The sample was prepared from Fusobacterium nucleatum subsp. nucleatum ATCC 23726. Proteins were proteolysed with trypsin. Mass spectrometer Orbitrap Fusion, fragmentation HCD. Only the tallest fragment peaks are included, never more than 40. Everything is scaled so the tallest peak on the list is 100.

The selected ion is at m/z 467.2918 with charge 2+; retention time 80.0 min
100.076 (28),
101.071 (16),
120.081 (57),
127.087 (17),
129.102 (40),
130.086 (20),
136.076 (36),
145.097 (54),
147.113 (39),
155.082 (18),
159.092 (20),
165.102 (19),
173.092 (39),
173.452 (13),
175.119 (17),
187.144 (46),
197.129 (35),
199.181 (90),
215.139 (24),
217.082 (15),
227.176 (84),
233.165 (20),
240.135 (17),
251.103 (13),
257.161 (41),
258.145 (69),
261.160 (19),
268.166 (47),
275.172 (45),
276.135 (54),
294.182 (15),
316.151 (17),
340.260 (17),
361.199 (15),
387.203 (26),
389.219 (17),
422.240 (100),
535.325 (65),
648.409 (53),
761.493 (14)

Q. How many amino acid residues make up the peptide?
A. 8 residues long.

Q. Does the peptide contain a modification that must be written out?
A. Nope.

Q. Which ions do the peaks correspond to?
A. 147.113 (y1), 275.172 (y2), 422.240 (y3), 535.325 (y4), 268.166 (y4++), 648.409 (y5), 761.493 (y6), 173.092 (b2), 129.102 (y1-H2O), 130.086 (y1-NH3), 257.161 (y2-H2O), 258.145 (y2-NH3), 155.082 (b2-H2O), 145.097 (a2), 187.144 (int(TI-CO)), 197.129 (int(TI-H2O)), 199.181 (int(II-CO)), 215.139 (int(TI)), 227.176 (int(II)), 233.165 (int(IF-CO)), 261.160 (int(IF)), 276.135 (int(FQ)), 340.260 (int(III)), 389.219 (int(IFQ)), 101.071 (imm(Q)), 120.081 (imm(F))

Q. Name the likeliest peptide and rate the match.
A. {"ATIIIFQK": 0.99}